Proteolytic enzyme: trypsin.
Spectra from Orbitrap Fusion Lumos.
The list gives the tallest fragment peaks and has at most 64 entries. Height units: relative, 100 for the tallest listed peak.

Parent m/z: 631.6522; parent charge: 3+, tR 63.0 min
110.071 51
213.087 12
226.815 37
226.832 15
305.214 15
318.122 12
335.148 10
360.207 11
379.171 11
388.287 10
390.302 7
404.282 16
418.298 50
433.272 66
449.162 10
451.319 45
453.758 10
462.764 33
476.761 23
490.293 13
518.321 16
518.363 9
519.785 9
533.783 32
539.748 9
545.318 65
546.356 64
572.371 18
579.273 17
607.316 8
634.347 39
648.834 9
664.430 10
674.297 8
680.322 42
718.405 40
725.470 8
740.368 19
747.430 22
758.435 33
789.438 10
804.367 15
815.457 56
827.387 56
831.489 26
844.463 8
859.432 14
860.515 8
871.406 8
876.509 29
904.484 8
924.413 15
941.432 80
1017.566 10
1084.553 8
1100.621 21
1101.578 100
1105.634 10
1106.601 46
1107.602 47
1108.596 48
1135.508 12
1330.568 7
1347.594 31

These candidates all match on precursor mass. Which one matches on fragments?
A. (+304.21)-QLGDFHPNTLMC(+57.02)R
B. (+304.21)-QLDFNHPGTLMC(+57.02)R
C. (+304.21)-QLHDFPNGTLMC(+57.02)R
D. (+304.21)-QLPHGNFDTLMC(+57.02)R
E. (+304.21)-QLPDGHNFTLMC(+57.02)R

Option: E; peptide: (+304.21)-QLPDGHNFTLMC(+57.02)R. Matches (b and y ions) = 9 for A, 8 for B, 8 for C, 8 for D and 16 for E.

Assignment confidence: firm, 99%
Ion assignments: 110.07 (imm. H); 213.09 (int. PD); 305.21 (intact tag); 318.12 (y2-NH3); 335.15 (y2); 433.27 (b1); 449.16 (y3-NH3); 476.76 (b6^2); 518.36 (a2); 533.78 (b7^2); 539.75 (y8^2); 546.36 (b2); 579.27 (y4); 607.32 (b8^2); 648.83 (b9-H2O^2); 674.30 (y11^2); 680.32 (y5); 758.44 (b4); 815.46 (b5); 827.39 (y6); 924.41 (y7-NH3); 941.43 (y7); 1135.51 (y9); 1330.57 (y11-NH3); 1347.59 (y11)
Looks chimeric with: (+304.21)-VQADLWAR (2+, m/z 631.86): 545.32 (y4); 718.41 (b4); 831.49 (b5); 1017.57 (b6)